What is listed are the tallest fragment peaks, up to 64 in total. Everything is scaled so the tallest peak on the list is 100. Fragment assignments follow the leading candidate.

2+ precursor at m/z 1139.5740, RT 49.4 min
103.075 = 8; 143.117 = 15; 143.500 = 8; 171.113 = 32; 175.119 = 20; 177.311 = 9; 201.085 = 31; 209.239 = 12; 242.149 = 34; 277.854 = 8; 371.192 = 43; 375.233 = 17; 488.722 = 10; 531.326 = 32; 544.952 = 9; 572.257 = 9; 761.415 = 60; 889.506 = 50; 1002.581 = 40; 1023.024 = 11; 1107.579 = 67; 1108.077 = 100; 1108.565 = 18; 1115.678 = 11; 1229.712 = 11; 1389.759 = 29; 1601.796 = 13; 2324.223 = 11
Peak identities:
  143.117 a2+
  171.113 b2+
  175.119 y1+
  201.085 internal AE
  242.149 b3+
  371.192 b4+
  375.233 y3+
  531.326 y5+
  761.415 y7+
  889.506 y8+
  1002.581 y9+
  1107.579 p-CH4SO++
  1108.077 p-CH4SO++ isotope
  1115.678 y10+
  1229.712 y11+
  1389.759 y12+
Assignment: AVAEIEEM(+15.99)C(+57.02)NILKTEGVTVR, almost certain
Mods: oxidation on M8 and carbamidomethylation on C9
Molecular formula: C95H164N26O34S2
Cleavages seen: 12 of 19
Protein: Glycine amidinotransferase, mitochondrial (GATM, P50440)
Residues: 123-142
Residues whose order the peaks leave open: A1-V2, I5-M8, T14-E15, G16-V17, T18-V19

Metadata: Taxonomy: Homo sapiens. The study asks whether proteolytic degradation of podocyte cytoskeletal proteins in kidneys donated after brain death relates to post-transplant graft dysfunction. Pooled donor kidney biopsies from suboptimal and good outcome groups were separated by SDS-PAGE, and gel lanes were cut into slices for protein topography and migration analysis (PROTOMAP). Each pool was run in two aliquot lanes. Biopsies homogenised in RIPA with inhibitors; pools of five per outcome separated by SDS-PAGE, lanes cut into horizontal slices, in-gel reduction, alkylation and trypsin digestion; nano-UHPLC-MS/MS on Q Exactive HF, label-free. Conditions of this sample: run type: fraction series; material: kidney cortex biopsy, pooled; fraction: gel slice 14. Digest: trypsin. The instrument was Q Exactive HF.